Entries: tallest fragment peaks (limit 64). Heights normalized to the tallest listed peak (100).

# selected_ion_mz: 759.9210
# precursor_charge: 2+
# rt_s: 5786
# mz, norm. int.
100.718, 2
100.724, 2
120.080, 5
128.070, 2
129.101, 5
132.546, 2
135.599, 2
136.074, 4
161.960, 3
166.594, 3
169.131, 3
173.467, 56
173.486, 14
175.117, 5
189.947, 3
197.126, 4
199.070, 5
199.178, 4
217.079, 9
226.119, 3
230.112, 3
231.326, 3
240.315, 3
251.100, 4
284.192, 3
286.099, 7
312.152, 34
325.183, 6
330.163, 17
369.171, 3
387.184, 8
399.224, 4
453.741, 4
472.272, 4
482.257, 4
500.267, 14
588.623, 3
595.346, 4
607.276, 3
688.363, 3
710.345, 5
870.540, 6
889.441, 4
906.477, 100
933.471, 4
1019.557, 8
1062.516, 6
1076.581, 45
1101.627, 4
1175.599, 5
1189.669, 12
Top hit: DTLIGIPVYVLC[+57.0215]R (confidence 0.99)
Mods: carbamidomethylation on C12
Molecular formula: C69H115N17O19S
Error: -0.1 ppm
Bond coverage: 6 of 12
Order not fixed by the main ion series: D1-T2, P7-C12
Fragment matches: immonium Y at 136.074; internal-PV-CO at 169.131; y1 at 175.117; internal-PV at 197.126; b2-H2O at 199.070; b2 at 217.079; internal-LIG at 284.192; b3-H2O at 312.152; b3 at 330.163; y7++ at 453.741; a5 at 472.272; b5-H2O at 482.257; b5 at 500.267; y7-NH3 at 889.441; y7 at 906.477; y8 at 1019.557; y9 at 1076.581; y10 at 1189.669

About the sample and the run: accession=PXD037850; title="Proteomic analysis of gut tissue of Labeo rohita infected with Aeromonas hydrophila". In terms of species, the sample is from Labeo rohita. Sample details: material: intestine tissue; treatment: vehicle (PBS injection); time: 48 hours post infection. Protease: trypsin. Tandem mass spectra were obtained on Orbitrap Fusion by means of HCD fragmentation.